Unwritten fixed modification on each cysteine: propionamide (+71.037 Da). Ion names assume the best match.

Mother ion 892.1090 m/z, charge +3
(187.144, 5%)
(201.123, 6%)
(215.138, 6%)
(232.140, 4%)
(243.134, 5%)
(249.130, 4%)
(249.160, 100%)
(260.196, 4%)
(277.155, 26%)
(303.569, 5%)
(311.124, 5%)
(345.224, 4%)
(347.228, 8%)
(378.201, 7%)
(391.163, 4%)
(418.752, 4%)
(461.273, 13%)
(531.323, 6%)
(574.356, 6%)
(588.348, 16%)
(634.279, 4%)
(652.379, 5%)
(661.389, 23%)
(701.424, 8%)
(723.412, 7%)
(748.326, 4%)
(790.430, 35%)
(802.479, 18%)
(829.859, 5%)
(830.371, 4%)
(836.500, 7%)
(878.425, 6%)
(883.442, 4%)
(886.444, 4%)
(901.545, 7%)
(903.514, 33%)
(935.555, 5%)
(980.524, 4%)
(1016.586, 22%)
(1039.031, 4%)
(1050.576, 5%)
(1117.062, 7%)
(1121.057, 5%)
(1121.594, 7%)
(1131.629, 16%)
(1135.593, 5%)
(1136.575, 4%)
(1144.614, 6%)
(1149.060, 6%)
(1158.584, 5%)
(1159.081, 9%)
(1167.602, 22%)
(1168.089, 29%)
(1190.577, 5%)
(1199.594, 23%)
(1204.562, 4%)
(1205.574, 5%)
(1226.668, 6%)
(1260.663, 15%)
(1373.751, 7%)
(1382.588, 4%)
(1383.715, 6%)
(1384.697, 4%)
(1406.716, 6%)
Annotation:
260.196,y2
347.228,y3
461.273,y4
574.356,y5
661.389,y6
790.430,y7
903.514,y8
1016.586,y9
1131.629,y10
1260.663,y11
1373.751,y12
1149.060,y20++
1199.594,y21++
277.155,b2
378.201,b3
829.859,b14++
1117.062,y20-CH4SO++
1190.577,y21-H2O++
249.160,a2
886.444,parent-NH3+++
187.144,int. IT-CO
201.123,int. SI
215.138,int. IT
243.134,int. LE
391.163,int. DM(+15.99)K
Top hit: YITGTDM(+15.99)LDM(+15.99)KLEDILESINSIK
Conf.: almost certain
Modifications: oxidation on M7 and oxidation on M10; Matched intensity: 60%; Protein match: Transmembrane emp24 domain-containing protein 5 (TMED5, Q2KJ84); Observed mass: 2673.305 Da

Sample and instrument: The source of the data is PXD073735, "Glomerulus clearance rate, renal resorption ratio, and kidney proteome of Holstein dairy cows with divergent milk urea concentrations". Sample from Bos taurus. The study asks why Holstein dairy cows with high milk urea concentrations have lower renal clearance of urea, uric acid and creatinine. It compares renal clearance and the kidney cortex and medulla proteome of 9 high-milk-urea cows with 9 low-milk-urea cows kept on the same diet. The sample: strain: German Holstein; material: kidney cortex and medulla; medium: total mixed ration, 15% crude protein. Enzyme used for proteolysis: trypsin. Acquired on Q Exactive HF.